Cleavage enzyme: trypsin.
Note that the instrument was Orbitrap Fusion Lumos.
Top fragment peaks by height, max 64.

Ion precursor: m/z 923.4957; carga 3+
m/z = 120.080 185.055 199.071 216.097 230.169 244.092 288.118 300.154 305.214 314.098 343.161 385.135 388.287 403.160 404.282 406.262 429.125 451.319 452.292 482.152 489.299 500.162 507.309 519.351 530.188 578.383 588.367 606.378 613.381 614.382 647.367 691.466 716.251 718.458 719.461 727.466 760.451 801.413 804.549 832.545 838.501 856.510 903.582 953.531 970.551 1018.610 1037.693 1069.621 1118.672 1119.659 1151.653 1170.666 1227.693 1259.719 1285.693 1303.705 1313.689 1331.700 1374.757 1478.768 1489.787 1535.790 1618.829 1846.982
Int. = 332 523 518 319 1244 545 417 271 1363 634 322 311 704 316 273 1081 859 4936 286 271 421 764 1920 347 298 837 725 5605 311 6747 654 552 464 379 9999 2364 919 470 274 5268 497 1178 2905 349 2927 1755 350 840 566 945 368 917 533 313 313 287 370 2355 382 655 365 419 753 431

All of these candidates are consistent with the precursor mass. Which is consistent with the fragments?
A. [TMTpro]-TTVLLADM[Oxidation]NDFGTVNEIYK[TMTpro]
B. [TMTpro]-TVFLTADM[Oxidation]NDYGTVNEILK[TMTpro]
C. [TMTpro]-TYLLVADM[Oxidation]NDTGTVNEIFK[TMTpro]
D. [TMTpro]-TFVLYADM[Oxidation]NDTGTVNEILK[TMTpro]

It's A: [TMTpro]-TTVLLADM[Oxidation]NDFGTVNEIYK[TMTpro]. b and y ions with a match: 17 for A, 3 for B, 2 for C and 2 for D.

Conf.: 0.99
Assigned peaks: 451.319 [y1] | 614.382 [y2] | 727.466 [y3] | 856.510 [y4] | 970.551 [y5] | 1069.621 [y6] | 1170.666 [y7] | 1227.693 [y8] | 1374.757 [y9] | 1489.787 [y10] | 406.262 [b1] | 507.309 [b2] | 606.378 [b3] | 719.461 [b4] | 832.545 [b5] | 903.582 [b6] | 1018.610 [b7] | 838.501 [y4-H2O] | 953.531 [y5-NH3] | 489.299 [b2-H2O] | 588.367 [b3-H2O] | 578.383 [a3] | 691.466 [a4] | 804.549 [a5] | 216.097 [internal-NE-CO] | 244.092 [internal-NE] | 300.154 [internal-LAD] | 343.161 [internal-VNE] | 120.080 [F immonium] | 305.214 [cleaved tag]